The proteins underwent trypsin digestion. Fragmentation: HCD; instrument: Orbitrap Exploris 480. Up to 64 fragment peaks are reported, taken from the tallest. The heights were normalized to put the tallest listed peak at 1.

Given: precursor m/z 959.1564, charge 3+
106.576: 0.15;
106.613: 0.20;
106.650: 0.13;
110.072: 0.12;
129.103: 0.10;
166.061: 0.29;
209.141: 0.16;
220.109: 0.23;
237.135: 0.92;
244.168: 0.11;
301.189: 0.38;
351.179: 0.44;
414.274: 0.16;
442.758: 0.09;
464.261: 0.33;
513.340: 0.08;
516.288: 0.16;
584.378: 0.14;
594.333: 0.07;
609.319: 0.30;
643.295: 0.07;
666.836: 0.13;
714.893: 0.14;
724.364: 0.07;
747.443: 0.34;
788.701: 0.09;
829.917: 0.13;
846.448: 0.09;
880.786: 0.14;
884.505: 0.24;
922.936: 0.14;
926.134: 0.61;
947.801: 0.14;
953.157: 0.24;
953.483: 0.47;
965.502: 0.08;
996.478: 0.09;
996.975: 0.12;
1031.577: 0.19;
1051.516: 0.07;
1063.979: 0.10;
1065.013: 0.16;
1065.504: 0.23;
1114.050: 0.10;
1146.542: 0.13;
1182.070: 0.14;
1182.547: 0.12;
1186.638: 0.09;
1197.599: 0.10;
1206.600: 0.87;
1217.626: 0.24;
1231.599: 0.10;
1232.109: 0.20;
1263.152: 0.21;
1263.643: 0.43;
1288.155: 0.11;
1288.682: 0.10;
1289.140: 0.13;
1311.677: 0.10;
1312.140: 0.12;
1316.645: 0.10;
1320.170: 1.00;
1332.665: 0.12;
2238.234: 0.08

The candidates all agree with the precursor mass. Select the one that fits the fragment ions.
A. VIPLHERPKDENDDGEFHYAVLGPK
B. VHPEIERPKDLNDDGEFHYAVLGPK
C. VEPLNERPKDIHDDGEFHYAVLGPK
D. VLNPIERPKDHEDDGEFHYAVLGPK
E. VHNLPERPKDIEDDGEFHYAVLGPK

It's E: VHNLPERPKDIEDDGEFHYAVLGPK. Matched ions (b and y): 24 for A, 26 for B, 24 for C, 24 for D and 32 for E.

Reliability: confident
Ions assigned:
110.072  imm. H
129.103  y1-18
209.141  a2
237.135  b2
244.168  y2
301.189  y3
351.179  b3
414.274  y4
442.758  y8^2+
464.261  b4
513.340  y5
516.288  y9^2+
584.378  y6
609.319  y11^2+
666.836  y12^2+
714.893  b12^2+
747.443  y7
829.917  b14^2+
846.448  b7
884.505  y8
922.936  b16^2+
926.134  y24^3+
953.157  precursor-18^3+
953.483  precursor-17^3+
996.478  b17^2+
996.975  b17^2+ M+1
1031.577  y9
1065.013  b18^2+
1146.542  b19^2+
1182.070  b20^2+
1186.638  b10
1197.599  y21-18^2+
1206.600  y21^2+
1217.626  y11
1231.599  b21^2+
1232.109  b21^2+ M+1
1263.152  y22^2+
1263.643  y22^2+ M+1
1288.155  b22^2+
1316.645  b23^2+
1320.170  y23^2+
1332.665  y12